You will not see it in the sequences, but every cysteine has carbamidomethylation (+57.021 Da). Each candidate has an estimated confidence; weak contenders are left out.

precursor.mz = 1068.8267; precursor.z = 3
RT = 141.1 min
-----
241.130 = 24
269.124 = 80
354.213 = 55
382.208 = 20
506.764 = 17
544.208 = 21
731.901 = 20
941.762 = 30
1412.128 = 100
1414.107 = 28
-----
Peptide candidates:
#1 GNPIPESMTDDETGEALMQRPDDTSSALVK [0.60]
Fragment annotation: y26^2 at 1412.128 | b3 at 269.124 | b4 at 382.208 | a3 at 241.130 | a4 at 354.213

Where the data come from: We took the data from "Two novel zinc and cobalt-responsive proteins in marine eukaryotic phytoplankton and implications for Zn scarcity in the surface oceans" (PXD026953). Experimental condition: organism: Thalassiosira pseudonana; strain: CCMP1335; material: whole cells; treatment: zinc added (no cobalt); time: log phase; medium: EDTA-buffered trace metal seawater medium. Protease: trypsin. Mass spectrometer used: Q Exactive.